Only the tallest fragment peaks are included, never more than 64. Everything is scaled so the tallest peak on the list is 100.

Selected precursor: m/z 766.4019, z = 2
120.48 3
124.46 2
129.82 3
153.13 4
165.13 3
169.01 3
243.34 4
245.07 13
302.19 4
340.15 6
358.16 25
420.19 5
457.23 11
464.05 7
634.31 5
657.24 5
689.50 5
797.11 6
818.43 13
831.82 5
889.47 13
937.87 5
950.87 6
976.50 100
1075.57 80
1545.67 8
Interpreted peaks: 245.07 b2 | 340.15 b3-H2O | 358.16 b3 | 457.23 b4 | 818.43 y7 | 889.47 y8 | 976.50 y9 | 1075.57 y10
Best candidate: EDLVVSASLDQTVR
How sure: 90%
Modifications: none | Calculated monoisotopic mass: 1530.7890 Da | Intensity explained: 76% | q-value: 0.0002 | Observed mass: 1530.789 Da

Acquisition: Derived from Arabidopsis thaliana. The sample: strain: Col-0; extract: anti-YFP co-immunoprecipitate. Enzymatic digestion was performed using trypsin. The instrument used was Q Exactive. Charge deconvolution was applied to those fragments whose charge was readable.